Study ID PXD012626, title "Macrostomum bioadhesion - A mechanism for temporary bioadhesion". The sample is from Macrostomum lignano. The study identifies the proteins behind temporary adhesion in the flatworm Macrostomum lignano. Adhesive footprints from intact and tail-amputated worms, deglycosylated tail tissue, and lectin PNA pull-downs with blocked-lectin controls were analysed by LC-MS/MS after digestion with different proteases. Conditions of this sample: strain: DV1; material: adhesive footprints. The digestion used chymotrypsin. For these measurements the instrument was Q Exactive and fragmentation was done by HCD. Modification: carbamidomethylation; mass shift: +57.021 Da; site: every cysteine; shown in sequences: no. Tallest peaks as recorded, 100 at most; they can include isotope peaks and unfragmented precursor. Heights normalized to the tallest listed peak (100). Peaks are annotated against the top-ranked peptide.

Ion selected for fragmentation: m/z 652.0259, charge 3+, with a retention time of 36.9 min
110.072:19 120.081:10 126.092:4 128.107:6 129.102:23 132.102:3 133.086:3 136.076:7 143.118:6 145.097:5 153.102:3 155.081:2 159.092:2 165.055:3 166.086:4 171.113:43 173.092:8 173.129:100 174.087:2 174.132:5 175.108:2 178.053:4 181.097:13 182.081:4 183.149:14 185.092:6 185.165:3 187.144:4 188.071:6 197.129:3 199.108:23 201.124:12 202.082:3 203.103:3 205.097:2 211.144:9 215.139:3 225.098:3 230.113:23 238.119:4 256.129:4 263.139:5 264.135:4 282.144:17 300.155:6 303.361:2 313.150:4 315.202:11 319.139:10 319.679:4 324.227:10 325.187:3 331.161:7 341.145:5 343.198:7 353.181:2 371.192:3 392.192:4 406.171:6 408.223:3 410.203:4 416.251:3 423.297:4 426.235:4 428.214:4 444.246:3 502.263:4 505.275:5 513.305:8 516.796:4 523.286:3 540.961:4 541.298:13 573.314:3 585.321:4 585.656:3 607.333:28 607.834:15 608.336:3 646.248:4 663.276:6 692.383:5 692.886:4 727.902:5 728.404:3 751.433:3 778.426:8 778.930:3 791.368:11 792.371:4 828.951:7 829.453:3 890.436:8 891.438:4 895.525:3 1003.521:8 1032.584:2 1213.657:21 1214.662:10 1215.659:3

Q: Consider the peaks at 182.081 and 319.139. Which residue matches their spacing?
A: Taking the difference yields 137.058, in agreement with histidine (H), residue mass 137.059.

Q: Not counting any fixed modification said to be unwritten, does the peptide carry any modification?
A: No modification to report.

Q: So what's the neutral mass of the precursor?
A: It comes to 1953.056 Da, via (m/z − 1.00728) × 3.

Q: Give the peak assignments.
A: 110.072 is imm(H) | 136.076 is imm(Y) | 173.129 is a2+ | 174.132 is a2+ iso1 | 182.081 is y1+ | 201.124 is b2+ | 230.113 is int. TAG | 282.144 is int. PTT-H2O | 300.155 is int. PTT | 319.139 is y2+ | 324.227 is int. LPI | 331.161 is int. TTAG | 343.198 is int. TAGL | 371.192 is int. PTTA | 406.171 is y3+ | 423.297 is int. PILV | 428.214 is int. PTTAG | 502.263 is y8++ | 541.298 is int. PTTAGL | 585.321 is y16+++ | 585.656 is y16+++ iso1 | 607.333 is y10++ | 607.834 is y10++ iso1 | 608.336 is y10++ iso2 | 646.248 is y5-NH3+ | 663.276 is y5+ | 692.383 is y12++ | 692.886 is y12++ iso1 | 727.902 is y13++ | 728.404 is y13++ iso1 | 778.426 is y14++ | 778.930 is y14++ iso1 | 791.368 is y6+ | 792.371 is y6+ iso1 | 828.951 is y15++ | 829.453 is y15++ iso1 | 890.436 is y7+ | 891.438 is y7+ iso1 | 1003.521 is y8+ | 1213.657 is y10+ | 1214.662 is y10+ iso1 | 1215.659 is y10+ iso2

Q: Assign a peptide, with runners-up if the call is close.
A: {"SIPTTAGLPILVKQESHY": "very high, 99%"}